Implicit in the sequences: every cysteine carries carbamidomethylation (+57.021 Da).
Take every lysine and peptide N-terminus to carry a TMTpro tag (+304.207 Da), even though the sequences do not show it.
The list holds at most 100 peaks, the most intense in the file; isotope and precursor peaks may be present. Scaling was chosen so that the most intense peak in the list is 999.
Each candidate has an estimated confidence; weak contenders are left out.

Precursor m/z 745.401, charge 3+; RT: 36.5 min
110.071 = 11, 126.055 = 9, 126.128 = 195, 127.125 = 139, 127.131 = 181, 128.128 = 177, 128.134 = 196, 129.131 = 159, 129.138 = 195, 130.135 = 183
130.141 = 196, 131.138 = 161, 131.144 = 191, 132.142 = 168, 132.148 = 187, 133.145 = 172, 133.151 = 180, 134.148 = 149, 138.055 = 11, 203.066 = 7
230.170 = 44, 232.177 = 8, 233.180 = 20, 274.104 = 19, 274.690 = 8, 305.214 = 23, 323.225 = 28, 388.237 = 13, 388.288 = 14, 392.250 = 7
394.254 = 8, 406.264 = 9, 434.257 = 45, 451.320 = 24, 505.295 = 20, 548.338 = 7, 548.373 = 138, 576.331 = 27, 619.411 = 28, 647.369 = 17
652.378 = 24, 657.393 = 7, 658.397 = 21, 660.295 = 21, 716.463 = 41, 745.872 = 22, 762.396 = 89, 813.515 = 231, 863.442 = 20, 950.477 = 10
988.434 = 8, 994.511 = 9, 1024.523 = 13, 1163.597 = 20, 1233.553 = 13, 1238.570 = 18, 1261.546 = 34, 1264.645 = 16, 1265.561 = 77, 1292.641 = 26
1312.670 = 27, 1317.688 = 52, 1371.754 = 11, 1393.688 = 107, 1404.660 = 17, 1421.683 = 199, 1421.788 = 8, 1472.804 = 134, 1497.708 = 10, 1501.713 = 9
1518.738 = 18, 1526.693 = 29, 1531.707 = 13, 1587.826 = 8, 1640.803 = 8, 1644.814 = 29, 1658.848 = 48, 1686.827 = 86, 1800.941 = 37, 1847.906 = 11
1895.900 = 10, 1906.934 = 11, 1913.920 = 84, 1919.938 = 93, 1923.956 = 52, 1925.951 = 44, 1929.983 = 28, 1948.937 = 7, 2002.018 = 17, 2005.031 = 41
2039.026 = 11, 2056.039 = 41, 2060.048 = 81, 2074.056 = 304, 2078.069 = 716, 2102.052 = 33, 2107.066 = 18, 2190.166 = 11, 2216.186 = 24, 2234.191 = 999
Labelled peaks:
451.320  y(1)
548.373  y(2)
274.690  y(2)++
619.411  y(3)
716.463  y(4)
813.515  y(5)
1371.754  y(10)
1472.804  y(11)
1587.826  y(12)
1800.941  y(15)
434.257  b(1)
505.295  b(2)
576.331  b(3)
647.369  b(4)
762.396  b(5)
863.442  b(6)
950.477  b(7)
1163.597  b(9)
1292.641  b(10)
1421.683  b(11)
1518.738  b(12)
1686.827  b(14)
1404.660  b(11)-NH3
1501.713  b(12)-NH3
406.264  a(1)
548.338  a(3)
1264.645  a(10)
1393.688  a(11)
2234.191  p
305.214  tag ion
126.128  reporter
127.125  reporter
127.131  reporter
128.128  reporter
128.134  reporter
129.131  reporter
129.138  reporter
130.135  reporter
130.141  reporter
131.138  reporter
131.144  reporter
132.142  reporter
132.148  reporter
133.145  reporter
133.151  reporter
134.148  reporter
Peptide call: EAAADTSGREEPPAPK
Chance of being right: 99%
Formula: C83[13C]14H158N22[15N]4O33 | Cleavages seen: 14 of 15 | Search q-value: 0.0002 | Protein: Formin-like 1 (Fmnl1, A0A8I5ZYX6) | Neutral mass: 2233.181 Da

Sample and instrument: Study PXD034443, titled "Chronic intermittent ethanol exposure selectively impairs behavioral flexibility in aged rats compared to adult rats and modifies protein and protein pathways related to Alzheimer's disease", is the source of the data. The sample analysed here came from Rattus norvegicus. The sample: material: hippocampus; time: young adult (8 weeks old at start); tmt mix: ethanol gavage and water gavage rats; fraction: 12. Peptides were produced with trypsin as the protease. Instrument of acquisition: Q Exactive HF.